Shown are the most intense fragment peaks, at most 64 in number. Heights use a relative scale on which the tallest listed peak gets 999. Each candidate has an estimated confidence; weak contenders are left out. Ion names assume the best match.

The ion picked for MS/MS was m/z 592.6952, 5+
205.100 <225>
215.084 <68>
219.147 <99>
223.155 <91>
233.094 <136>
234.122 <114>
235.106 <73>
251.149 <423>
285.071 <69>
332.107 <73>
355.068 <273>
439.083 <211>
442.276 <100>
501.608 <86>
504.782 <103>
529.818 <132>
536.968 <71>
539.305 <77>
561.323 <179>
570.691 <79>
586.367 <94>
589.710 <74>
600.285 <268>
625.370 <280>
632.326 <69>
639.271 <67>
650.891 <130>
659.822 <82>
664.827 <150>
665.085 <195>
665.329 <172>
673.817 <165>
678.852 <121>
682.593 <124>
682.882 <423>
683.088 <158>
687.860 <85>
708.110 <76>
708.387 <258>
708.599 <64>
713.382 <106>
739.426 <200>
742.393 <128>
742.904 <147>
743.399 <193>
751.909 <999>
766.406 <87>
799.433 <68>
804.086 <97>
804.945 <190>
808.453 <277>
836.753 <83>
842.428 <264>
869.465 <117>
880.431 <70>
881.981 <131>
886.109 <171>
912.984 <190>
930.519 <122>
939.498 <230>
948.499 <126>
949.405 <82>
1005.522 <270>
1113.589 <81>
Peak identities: 205.100 -> a2, 215.084 -> b2-H2O, 233.094 -> b2, 504.782 -> y8^2, 536.968 -> y13^3, 561.323 -> y9^2, 625.370 -> y10^2, 682.882 -> y11^2, 713.382 -> y18^3, 739.426 -> y12^2, 742.393 -> y19^3, 804.086 -> y21^3, 804.945 -> y13^2, 842.428 -> y22^3, 869.465 -> y14^2, 886.109 -> y23^3, 912.984 -> y15^2, 939.498 -> y16-H2O^2, 948.499 -> y16^2, 1005.522 -> y17^2
Possible peptides:
#1 MTAMDNASKNASEMIDKLTLTFNRTR [99%]
Error: +1.2 ppm; Share of listed intensity explained: 35%; Backbone bonds with an ion: 16 of 25; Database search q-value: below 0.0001; Stretches of unproven order: M1-T2, N6-A7, T19-R26

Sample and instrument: Organisms in this study: Homo sapiens and Mus musculus. Cleaved with trypsin. Spectrometer: Q Exactive.